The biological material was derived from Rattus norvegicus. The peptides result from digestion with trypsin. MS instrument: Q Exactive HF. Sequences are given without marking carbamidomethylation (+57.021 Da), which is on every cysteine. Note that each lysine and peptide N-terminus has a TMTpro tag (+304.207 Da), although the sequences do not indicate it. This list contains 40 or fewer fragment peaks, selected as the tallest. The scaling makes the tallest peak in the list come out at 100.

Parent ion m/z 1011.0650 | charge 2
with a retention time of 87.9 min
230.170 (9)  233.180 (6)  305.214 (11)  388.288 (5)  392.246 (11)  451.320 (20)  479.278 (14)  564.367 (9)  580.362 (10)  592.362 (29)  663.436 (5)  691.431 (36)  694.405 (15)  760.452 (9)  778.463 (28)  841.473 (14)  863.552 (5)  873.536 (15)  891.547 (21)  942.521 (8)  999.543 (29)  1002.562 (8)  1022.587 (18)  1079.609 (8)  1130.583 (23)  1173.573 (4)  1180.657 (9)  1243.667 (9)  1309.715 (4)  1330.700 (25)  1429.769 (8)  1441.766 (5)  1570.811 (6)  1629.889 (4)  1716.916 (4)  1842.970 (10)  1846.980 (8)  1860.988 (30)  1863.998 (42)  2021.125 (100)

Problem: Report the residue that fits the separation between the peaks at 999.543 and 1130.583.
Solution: The two peaks differ by 131.040; this matches methionine (M), residue mass 131.040.

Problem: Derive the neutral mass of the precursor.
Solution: Applying (m/z − 1.00728) × 2 yields 2020.115 Da.

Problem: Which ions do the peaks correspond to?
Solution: y(1) +K 451.32, y(2) +E 580.36, y(3) +N 694.41, y(4) +F 841.47, y(5) +T 942.52, y(6) +G 999.54, y(7) +M 1130.58, y(8) +L 1243.67, y(9) +S 1330.70, y(10) +V 1429.77, y(12) +SL 1629.89, b(1) +S 392.25, b(2) +S 479.28, b(3) +L 592.36, b(4) +V 691.43, b(5) +S 778.46, b(6) +L 891.55, b(7) +M 1022.59, b(8) +G 1079.61, b(9) +T 1180.66, b(11) +FN 1441.77, b(12) +E 1570.81, b(5)-H2O 760.45, b(6)-H2O 873.54, b(10)-H2O 1309.72, a(3) 564.37, a(4) 663.44, a(6) 863.55, parent 2021.13, cleaved tag 305.21

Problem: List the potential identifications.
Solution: SSLVSLMGTFNEK (confidence 0.99)

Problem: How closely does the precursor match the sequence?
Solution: The error is -0.3 ppm, given a calculated m/z of 1011.0653.

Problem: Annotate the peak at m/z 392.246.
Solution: The ion b(1) accounts for m/z 392.246: the first residue (S), charge 1+.

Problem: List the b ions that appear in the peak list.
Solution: b1, b2, b3, b4, b5, b6, b7, b8, b9, b11 and b12.